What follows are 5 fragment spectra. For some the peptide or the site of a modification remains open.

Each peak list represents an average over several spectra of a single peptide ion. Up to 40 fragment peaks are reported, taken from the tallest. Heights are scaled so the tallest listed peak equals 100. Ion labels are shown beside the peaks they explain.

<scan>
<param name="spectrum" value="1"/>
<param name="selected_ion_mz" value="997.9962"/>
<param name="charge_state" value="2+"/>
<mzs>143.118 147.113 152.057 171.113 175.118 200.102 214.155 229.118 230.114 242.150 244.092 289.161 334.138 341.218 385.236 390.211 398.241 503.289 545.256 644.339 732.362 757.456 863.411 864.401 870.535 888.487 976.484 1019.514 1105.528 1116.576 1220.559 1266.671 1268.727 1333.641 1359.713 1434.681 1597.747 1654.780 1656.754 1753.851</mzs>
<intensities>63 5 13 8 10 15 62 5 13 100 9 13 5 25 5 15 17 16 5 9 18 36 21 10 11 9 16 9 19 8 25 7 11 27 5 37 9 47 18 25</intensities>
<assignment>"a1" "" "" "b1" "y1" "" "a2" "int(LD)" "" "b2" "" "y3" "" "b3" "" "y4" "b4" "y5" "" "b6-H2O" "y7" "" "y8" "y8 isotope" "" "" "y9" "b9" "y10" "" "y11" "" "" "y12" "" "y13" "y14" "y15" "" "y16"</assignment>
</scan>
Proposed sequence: (cam)-LAVGYTLDELMNDITGGR
Assignment confidence: 99%
Next best: -

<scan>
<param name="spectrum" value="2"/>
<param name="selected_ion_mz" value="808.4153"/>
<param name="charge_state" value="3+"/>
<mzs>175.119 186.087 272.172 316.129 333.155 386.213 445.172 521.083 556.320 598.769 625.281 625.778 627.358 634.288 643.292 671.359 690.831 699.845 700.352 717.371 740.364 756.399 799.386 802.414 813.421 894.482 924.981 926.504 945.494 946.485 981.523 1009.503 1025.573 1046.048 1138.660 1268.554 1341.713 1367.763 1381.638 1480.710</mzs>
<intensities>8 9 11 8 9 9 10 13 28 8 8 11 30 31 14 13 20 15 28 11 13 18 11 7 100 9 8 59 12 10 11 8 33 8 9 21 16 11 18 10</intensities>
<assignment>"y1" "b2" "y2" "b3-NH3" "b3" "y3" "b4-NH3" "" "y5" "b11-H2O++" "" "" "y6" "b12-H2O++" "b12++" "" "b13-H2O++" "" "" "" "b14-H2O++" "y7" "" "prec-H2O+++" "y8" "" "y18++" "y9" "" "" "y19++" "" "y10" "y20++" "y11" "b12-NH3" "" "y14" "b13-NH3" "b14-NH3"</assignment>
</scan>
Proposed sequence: QGFELDATH(cam)GTAIVLGEAGINPR
Assignment confidence: 80%
Next best: QGFELD(cam)ATHGTAIVLGEAGINPR (prob. 15%)

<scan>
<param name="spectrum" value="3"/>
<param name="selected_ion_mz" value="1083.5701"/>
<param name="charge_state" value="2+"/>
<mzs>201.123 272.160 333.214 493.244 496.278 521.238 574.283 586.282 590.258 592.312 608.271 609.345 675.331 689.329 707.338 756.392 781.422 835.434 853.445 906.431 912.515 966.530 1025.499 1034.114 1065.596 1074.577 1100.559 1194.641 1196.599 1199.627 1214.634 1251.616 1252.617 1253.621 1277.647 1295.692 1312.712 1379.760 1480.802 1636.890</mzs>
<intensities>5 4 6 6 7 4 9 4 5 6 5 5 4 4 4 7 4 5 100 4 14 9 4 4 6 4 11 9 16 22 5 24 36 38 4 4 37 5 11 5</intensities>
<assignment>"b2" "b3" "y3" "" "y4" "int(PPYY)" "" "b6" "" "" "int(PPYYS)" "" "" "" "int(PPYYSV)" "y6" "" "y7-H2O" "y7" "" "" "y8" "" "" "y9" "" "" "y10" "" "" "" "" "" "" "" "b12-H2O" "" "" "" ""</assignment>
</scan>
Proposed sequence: SLAEQGVTK(cm)EVIPPYYSVK
Assignment confidence: 99%
Next best: -

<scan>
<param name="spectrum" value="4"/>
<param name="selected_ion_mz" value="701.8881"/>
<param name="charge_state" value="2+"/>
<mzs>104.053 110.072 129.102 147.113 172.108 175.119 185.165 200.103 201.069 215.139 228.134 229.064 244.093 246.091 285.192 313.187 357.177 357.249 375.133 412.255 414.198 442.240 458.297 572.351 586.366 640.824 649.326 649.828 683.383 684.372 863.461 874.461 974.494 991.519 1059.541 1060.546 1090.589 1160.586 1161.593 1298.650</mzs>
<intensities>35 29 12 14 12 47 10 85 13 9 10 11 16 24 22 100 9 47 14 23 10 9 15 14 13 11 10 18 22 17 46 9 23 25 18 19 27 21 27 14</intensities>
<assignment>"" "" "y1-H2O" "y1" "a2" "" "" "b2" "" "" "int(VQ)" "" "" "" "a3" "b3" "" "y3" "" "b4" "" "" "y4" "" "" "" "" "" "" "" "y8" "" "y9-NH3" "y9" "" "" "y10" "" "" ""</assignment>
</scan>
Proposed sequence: (carb)-GVIVQYGGQTPLK
Assignment confidence: 99%
Next best: -

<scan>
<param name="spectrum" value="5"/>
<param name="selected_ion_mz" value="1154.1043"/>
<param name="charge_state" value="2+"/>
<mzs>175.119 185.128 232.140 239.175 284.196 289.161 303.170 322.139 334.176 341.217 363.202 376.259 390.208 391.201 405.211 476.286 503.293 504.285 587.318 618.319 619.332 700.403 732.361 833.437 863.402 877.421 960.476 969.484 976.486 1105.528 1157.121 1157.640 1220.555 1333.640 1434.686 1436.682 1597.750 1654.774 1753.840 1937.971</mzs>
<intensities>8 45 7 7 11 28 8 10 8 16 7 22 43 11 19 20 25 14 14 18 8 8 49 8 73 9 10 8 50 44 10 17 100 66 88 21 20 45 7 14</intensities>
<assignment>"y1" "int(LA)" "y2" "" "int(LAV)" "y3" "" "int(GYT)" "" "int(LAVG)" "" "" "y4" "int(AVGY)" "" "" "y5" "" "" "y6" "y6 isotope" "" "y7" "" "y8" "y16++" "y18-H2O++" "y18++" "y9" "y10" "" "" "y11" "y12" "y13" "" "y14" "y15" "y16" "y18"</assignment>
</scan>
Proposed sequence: VAAKLAVGYTLDELMNDITGGR
Assignment confidence: 99%
Next best: -

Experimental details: Organism: Escherichia coli. Which fragmentation method? HCD.